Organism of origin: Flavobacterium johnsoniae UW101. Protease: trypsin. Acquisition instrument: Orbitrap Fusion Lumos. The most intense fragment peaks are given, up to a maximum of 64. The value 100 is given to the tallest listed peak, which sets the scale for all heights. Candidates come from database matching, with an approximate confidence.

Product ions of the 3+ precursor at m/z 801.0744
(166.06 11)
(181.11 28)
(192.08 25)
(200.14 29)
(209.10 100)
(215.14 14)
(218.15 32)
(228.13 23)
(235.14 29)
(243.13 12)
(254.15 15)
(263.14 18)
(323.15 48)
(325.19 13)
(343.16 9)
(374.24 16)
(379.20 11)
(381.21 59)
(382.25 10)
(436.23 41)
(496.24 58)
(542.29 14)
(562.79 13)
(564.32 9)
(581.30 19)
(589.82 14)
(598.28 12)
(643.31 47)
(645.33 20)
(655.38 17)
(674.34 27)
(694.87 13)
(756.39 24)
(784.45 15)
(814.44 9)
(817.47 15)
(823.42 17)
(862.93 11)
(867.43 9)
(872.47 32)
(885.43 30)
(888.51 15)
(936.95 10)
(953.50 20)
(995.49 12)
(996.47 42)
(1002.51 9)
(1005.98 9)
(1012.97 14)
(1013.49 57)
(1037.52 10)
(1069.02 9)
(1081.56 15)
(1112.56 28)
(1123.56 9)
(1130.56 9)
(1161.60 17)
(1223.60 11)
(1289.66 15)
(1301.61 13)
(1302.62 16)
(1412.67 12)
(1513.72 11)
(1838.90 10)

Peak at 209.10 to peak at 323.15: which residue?
The two peaks differ by 114.05; this matches asparagine (N), residue mass 114.04.

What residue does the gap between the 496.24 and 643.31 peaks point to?
Peak-to-peak difference 147.07; matches phenylalanine (F), residue mass 147.07.

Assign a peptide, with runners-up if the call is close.
AHNIKPGVATGDQVQEIFN(deam)YAK
Certainty: 99%

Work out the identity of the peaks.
{"181.11": "a(2)", "200.14": "y(2)-H2O", "209.10": "b(2)", "215.14": "EI-CO internal", "218.15": "y(2)", "228.13": "NI internal", "243.13": "EI internal", "254.15": "PGV internal", "323.15": "b(3)", "325.19": "PGVA internal", "343.16": "DQV internal", "381.21": "y(3)", "382.25": "KPGV internal", "436.23": "b(4)", "496.24": "y(4)", "564.32": "b(5)", "581.30": "b(12)++", "643.31": "y(5)", "645.33": "b(13)++", "694.87": "b(14)++", "756.39": "y(6)", "817.47": "b(8)", "823.42": "b(16)++", "867.43": "y(7)-H2O", "885.43": "y(7)", "888.51": "b(9)", "953.50": "b(18)++", "995.49": "y(8)-H2O", "996.47": "y(8)-NH3", "1013.49": "y(8)", "1112.56": "y(9)", "1161.60": "b(12)", "1223.60": "y(10)-NH3", "1289.66": "b(13)", "1412.67": "y(12)", "1513.72": "y(13)"}

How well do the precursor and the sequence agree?
-2.5 ppm, based on a calculated m/z of 801.0764.

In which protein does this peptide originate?
Fructose-bisphosphate aldolase (Fjoh_1463, A5FJW7), residues 2 to 23.

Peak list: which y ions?
y2, y3, y4, y5, y6, y7, y8, y9, y12 and y13.